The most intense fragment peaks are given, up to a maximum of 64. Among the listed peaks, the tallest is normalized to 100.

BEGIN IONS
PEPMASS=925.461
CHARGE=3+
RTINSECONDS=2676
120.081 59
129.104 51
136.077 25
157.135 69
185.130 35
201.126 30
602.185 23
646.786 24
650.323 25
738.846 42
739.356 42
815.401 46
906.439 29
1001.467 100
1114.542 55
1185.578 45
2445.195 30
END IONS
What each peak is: 815.401 [y(7)+], 1001.467 [y(9)+], 1114.542 [y(10)+], 1185.578 [y(11)+], 185.130 [b(2)+], 906.439 [b(8)+], 129.104 [y(1)-H2O+], 157.135 [a(2)+], 201.126 [IS internal], 120.081 [imm. F], 136.077 [imm. Y]
Proposed peptide: AIEESGYRPGSEISLAIDAAASEFYK, probability 90%
Modifications: none
Matched intensity: 75%
Backbone bonds with an ion: 6 of 25
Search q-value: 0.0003
Source protein: Enolase (eno, A0A4P6HMR9)
Residues: 225-250
Residues the ladder does not order: A1-I2, E3-R8, P9-L15, D18-A19, A20-K26

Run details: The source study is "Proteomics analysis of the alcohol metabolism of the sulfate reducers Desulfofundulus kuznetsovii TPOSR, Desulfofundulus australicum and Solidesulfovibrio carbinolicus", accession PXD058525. The sample: material: cells; genotype: wild type; treatment: electron donor: ethanol; dose: 20 mM; medium: sulfate basal medium with cobalt and vitamin B12; time: mid-exponential phase. Protein digestion was performed with trypsin. Instrument used: Orbitrap Exploris 480. Fragmentation used: HCD.